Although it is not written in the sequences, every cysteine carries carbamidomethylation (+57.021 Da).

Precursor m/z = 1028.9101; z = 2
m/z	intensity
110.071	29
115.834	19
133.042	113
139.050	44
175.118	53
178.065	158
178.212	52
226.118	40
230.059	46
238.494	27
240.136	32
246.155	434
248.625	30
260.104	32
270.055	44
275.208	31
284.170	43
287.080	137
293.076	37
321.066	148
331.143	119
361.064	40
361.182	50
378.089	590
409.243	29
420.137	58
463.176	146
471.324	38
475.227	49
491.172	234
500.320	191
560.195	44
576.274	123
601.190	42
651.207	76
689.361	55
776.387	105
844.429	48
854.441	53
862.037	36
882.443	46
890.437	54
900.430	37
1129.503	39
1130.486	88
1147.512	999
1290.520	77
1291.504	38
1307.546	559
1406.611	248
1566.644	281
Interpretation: CCGLCVCPCNSITNDAR
Reliability: very high
Alternatives: none found
Modified residues: only the fixed ones
Elemental formula: C77H129N27O29S5
Calculated mass: 2055.8053 Da
Precursor mass error: +0.2 ppm
Bonds covered: 14 of 16
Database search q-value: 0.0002
Order taken from the database: P8-C9
Assigned peaks: 175.12 (y1 +R), 246.16 (y2 +A), 361.18 (y3 +D), 475.23 (y4 +N), 576.27 (y5 +T), 689.36 (y6 +I), 776.39 (y7 +S), 890.44 (y8 +N), 1147.51 (y10 +PC), 1307.55 (y11 +C), 1406.61 (y12 +V), 1566.64 (y13 +C), 321.07 (b2 +CC), 378.09 (b3 +G), 491.17 (b4 +L), 651.21 (b5 +C), 1129.50 (y10-18), 1130.49 (y10-17), 1290.52 (y11-17), 133.04 (a1), 293.08 (a2), 463.18 (a4), 260.10 (internal-CV), 331.14 (internal-CGL), 420.14 (internal-CVC)

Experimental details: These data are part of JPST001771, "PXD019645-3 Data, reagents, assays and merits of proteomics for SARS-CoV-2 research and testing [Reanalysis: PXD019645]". The study provides deep proteomes of cell line models used in SARS-CoV-2 research (Calu-3, Caco-2, ACE2-transfected A549, Vero E6) and follows proteome changes upon SARS-CoV-2 infection of Vero E6 cells. It also builds spectral libraries for DIA and PRM assays of viral proteins. Conditions of this sample: material: cells. Cleaved with trypsin. Which instrument? Orbitrap Fusion Lumos.